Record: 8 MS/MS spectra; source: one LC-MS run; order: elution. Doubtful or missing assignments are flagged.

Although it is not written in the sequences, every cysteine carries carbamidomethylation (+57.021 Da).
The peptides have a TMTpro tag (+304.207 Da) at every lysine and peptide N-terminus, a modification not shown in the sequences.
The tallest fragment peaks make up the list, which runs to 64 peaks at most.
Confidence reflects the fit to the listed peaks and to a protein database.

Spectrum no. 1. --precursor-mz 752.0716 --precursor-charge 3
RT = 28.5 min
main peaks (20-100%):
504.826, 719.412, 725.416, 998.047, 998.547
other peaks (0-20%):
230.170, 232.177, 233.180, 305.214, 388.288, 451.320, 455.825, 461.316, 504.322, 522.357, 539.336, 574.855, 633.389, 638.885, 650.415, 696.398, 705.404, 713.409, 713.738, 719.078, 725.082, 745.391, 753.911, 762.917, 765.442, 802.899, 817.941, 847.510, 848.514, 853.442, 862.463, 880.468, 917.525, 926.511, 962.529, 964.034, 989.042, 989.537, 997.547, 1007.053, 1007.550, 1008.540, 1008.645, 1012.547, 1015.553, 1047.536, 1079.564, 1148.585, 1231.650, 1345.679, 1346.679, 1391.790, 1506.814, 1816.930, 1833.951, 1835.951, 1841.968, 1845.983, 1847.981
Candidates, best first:
1) RKDS[Phospho]AQDDQAK (99%)
Mass error: -0.3 ppm | Backbone bonds with an ion: 8 of 10
Peak annotations: cleaved tag = 305.214; y1 = 451.320; b1 = 461.316; b3^2 = 504.826; y2 = 522.357; b4-H3PO4^2 = 539.336; b5-H3PO4^2 = 574.855; y3-NH3 = 633.389; b6-H3PO4^2 = 638.885; y3 = 650.415; b7-H3PO4^2 = 696.398; prec-H3PO4^3 = 719.412; b7^2 = 745.391; b8-H3PO4^2 = 753.911; y4 = 765.442; b8^2 = 802.899; b9-H3PO4^2 = 817.941; y5-H2O = 862.463; y5 = 880.468; b3 = 1008.645; y7 = 1079.564; y8-H3PO4 = 1148.585; b7-H3PO4 = 1391.790; b8-H3PO4 = 1506.814

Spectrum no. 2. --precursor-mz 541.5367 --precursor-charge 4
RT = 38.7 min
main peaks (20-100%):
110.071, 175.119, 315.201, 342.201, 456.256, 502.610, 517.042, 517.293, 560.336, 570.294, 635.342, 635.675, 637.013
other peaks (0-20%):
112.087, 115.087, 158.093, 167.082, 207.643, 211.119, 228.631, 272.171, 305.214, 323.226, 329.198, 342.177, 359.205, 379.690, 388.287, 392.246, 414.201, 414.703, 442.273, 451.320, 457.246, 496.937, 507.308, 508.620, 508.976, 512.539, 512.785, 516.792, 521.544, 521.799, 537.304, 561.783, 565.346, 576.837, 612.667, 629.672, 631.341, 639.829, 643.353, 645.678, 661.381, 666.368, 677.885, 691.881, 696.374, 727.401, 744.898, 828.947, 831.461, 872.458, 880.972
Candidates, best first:
1) SVS[Phospho]PLRPETEARPPSR (98%)
Mass error: +0.3 ppm | Backbone bonds with an ion: 8 of 15
Peak annotations: immonium R-NH3 = 112.087; y1-NH3 = 158.093; y1 = 175.119; y4^2 = 228.631; cleaved tag = 305.214; y3-NH3 = 342.177; y6^2 = 342.201; y3 = 359.205; b1 = 392.246; y4 = 456.256; y8^2 = 457.246; y13^3 = 502.610; prec-H3PO4^4 = 517.042; prec-H3PO4^4 13C = 517.293; b3-H3PO4 = 560.336; y10-NH3^2 = 561.783; y10^2 = 570.294; b8-H3PO4^2 = 576.837; y11-NH3^2 = 639.829; y6-NH3 = 666.368; b10-H3PO4^2 = 691.881; y12-NH3^2 = 696.374; b11-H3PO4^2 = 727.401; y13-NH3^2 = 744.898

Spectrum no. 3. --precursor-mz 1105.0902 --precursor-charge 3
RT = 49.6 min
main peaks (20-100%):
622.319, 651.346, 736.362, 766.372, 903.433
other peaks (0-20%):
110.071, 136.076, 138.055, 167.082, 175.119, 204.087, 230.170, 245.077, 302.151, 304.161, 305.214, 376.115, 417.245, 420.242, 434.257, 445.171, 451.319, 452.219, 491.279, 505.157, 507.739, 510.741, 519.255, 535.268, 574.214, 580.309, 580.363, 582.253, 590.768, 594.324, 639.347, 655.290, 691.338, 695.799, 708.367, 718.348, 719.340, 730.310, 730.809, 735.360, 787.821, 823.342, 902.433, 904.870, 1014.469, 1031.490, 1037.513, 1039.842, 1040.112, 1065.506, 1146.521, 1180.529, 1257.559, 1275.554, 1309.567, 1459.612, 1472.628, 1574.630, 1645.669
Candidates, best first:
1) EGMNPS[Phospho]YDEYADS[Phospho]DEDQHDAYLER (99%)
Mass error: +1.4 ppm | Backbone bonds with an ion: 15 of 23
Peak annotations: immonium H = 110.071; immonium Y = 136.076; y1 = 175.119; internal-DE = 245.077; y2 = 304.161; cleaved tag = 305.214; y3 = 417.245; b1 = 434.257; y7^2 = 452.219; b2 = 491.279; y8-NH3^2 = 507.739; y4 = 580.309; a3 = 594.324; b3 = 622.319; y5 = 651.346; y11^2 = 695.799; a4 = 708.367; b4-H2O = 718.348; b4-NH3 = 719.340; y12-H3PO4^2 = 730.310; y12-H3PO4^2 13C = 730.809; b4 = 736.362; y6 = 766.372; y13-H3PO4^2 = 787.821; y14-H3PO4^2 = 823.342; b6-H3PO4 = 902.433; y7 = 903.433; y15-H3PO4^2 = 904.870; y8-NH3 = 1014.469; y8 = 1031.490; b7-H3PO4 = 1065.506; y9 = 1146.521; b8-H3PO4 = 1180.529; y10-H2O = 1257.559; y10 = 1275.554; b9-H3PO4 = 1309.567; y12-H3PO4 = 1459.612; b10-H3PO4 = 1472.628; y13-H3PO4 = 1574.630; y14-H3PO4 = 1645.669

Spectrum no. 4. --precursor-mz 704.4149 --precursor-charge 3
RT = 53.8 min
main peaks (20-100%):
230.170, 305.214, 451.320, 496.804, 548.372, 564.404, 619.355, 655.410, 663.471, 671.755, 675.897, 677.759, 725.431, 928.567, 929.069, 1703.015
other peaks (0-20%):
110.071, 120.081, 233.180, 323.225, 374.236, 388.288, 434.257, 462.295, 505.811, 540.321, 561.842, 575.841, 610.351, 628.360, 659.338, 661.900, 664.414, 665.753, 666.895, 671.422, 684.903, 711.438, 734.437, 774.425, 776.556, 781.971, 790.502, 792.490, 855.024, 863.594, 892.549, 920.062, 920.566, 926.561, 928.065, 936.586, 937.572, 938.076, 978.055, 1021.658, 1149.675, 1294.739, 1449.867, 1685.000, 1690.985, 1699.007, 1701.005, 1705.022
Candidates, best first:
1) EKGS[Phospho]SASLVLK (90%)
2) EKGSS[Phospho]ASLVLK (5%)
Mass error: +0.4 ppm | Backbone bonds with an ion: 8 of 10
Peak annotations, assuming the first: cleaved tag = 305.214; b1 = 434.257; y1 = 451.320; b3^2 = 462.295; b4-H3PO4^2 = 496.804; b5-H3PO4^2 = 540.321; y2 = 564.404; b6-H3PO4^2 = 575.841; b7-H3PO4^2 = 619.355; b7-H2O^2 = 659.338; y3 = 663.471; prec-H3PO4^3 = 671.755; b8-H3PO4^2 = 675.897; b9-H3PO4^2 = 725.431; b9^2 = 774.425; y4 = 776.556; b10-H3PO4^2 = 781.971; y10-H3PO4^2 = 790.502; y5 = 863.594; y7 = 1021.658; b9-H3PO4 = 1449.867

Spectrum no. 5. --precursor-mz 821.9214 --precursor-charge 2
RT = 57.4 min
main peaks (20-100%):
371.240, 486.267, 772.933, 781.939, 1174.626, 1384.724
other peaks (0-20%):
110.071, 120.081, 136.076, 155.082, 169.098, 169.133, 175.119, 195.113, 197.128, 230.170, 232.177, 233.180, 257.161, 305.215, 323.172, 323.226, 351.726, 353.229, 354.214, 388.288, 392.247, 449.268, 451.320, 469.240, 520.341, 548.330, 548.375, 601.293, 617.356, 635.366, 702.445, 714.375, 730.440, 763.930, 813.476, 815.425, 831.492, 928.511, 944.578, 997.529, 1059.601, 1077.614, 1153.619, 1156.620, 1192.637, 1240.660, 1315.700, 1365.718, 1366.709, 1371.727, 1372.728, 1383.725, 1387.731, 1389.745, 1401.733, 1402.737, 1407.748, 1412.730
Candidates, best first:
1) SGVS[Phospho]ITIDDPVR (99%)
Mass error: -1.0 ppm | Backbone bonds with an ion: 9 of 11
Peak annotations: internal-PV-CO = 169.133; y1 = 175.119; internal-PV = 197.128; y2-NH3 = 257.161; cleaved tag = 305.215; y3-H2O = 353.229; y3-NH3 = 354.214; y3 = 371.240; b1 = 392.247; b2 = 449.268; y4-NH3 = 469.240; y4 = 486.267; a3 = 520.341; y5 = 601.293; b4-H3PO4 = 617.356; y6 = 714.375; b5-H3PO4 = 730.440; prec-H3PO4^2 = 772.933; y7 = 815.425; b6-H3PO4 = 831.492; y8 = 928.511; b7-H3PO4 = 944.578; y9-H3PO4 = 997.529; b8-H3PO4 = 1059.601; y11-H3PO4 = 1153.619; b9-H3PO4 = 1174.626

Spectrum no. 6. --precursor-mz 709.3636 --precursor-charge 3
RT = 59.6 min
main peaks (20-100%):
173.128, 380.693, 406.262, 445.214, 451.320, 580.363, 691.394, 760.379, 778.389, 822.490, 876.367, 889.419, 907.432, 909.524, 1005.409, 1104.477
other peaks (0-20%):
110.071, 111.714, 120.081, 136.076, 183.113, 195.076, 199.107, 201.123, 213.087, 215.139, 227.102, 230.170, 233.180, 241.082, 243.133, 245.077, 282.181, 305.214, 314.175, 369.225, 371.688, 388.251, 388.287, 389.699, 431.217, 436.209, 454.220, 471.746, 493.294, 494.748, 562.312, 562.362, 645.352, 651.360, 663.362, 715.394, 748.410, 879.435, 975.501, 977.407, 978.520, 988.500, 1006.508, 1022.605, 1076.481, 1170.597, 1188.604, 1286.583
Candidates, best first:
1) TSS[Phospho]TDEVLSLEEK (85%)
2) TSST[Phospho]DEVLSLEEK (10%)
Mass error: +0.1 ppm | Backbone bonds with an ion: 9 of 12
Peak annotations, assuming the first: internal-LS-CO = 173.128; internal-LS-H2O = 183.113; internal-LS = 201.123; internal-LE-CO = 215.139; internal-LE = 243.133; internal-DE = 245.077; cleaved tag = 305.214; b1 = 406.262; y1 = 451.320; b2 = 493.294; b3-H3PO4 = 562.312; y2 = 580.363; b4-H3PO4 = 663.362; y3-H2O = 691.394; b5-H3PO4 = 778.389; y4 = 822.490; b5 = 876.367; b6-H3PO4 = 907.432; y5 = 909.524; b6 = 1005.409; b7-H3PO4 = 1006.508; y6 = 1022.605; a7 = 1076.481; b7 = 1104.477; b9-H2O = 1286.583

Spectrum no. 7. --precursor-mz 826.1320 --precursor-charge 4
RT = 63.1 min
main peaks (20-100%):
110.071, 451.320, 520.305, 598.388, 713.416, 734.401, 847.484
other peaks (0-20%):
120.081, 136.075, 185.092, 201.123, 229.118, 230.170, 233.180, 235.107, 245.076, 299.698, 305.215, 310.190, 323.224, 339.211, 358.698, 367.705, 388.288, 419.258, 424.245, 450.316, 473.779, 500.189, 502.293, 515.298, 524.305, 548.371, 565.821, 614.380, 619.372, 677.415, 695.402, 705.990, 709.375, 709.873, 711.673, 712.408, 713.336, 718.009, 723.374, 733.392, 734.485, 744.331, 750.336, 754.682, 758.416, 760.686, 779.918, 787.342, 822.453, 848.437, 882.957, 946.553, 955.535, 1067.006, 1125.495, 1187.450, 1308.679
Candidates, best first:
1) NTVDLVTTCHIHS[Phospho]SS[Phospho]DDEIDFK (50%)
2) NTVDLVTTCHIHS[Phospho]S[Phospho]SDDEIDFK (35%)
3) NTVDLVTTCHIHSS[Phospho]S[Phospho]DDEIDFK (10%)
Peak annotations, assuming the first: immonium H = 110.071; immonium F = 120.081; internal-TV = 201.123; internal-DL = 229.118; internal-DE = 245.076; y2^2 = 299.698; cleaved tag = 305.215; b1 = 419.258; y1 = 451.320; internal-TTCH = 500.189; b2-H2O = 502.293; b2 = 520.305; y2 = 598.388; b3 = 619.372; y3-H2O = 695.402; y3 = 713.416; b10^2 = 723.374; b4 = 734.401; b11^2 = 779.918; b5 = 847.484; b12^2 = 848.437; b13-H3PO4^2 = 882.957; b6 = 946.553; y5 = 955.535; b9 = 1308.679

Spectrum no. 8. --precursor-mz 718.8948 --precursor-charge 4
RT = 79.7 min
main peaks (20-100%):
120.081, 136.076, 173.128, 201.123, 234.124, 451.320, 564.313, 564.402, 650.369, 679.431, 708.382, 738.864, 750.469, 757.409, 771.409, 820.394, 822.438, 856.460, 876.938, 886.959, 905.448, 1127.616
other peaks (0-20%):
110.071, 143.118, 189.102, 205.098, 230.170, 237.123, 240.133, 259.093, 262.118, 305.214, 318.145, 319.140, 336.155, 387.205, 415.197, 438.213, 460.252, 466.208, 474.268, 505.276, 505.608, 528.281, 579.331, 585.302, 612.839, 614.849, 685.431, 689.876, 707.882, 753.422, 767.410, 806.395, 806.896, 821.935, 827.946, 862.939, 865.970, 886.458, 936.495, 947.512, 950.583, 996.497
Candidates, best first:
1) YREPPPT[Phospho]PPGYLGISLADLK (99%)
Mass error: +2.4 ppm | Backbone bonds with an ion: 11 of 19
Peak annotations: immonium Y = 136.076; internal-IS-CO = 173.128; internal-IS = 201.123; cleaved tag = 305.214; internal-PGY = 318.145; internal-PPGY = 415.197; y1 = 451.320; b5^2 = 474.268; internal-PPGYL = 528.281; b7-H3PO4^2 = 564.313; y2 = 564.402; internal-PPGYLG = 585.302; b8-H3PO4^2 = 612.839; y3 = 679.431; b10-H3PO4^2 = 689.876; b10^2 = 738.864; y4 = 750.469; b3 = 753.422; b11-H3PO4^2 = 771.409; b11^2 = 820.394; b12-H3PO4^2 = 827.946; b13-H3PO4^2 = 856.460; b12^2 = 876.938; b13^2 = 905.448; y6 = 950.583; b15-H2O^2 = 996.497; b7-H3PO4 = 1127.616

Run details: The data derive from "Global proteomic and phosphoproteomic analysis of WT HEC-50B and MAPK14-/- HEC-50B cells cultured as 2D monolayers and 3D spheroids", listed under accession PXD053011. Sampled organism(s): Homo sapiens. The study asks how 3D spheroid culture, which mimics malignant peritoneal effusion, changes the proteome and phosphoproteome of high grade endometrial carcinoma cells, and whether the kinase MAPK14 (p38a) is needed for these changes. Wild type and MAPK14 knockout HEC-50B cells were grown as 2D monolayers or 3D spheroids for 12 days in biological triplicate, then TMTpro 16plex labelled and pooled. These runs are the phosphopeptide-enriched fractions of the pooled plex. The proteins underwent trypsin digestion. Spectra were acquired by HCD fragmentation; the instrument was Orbitrap Exploris 480.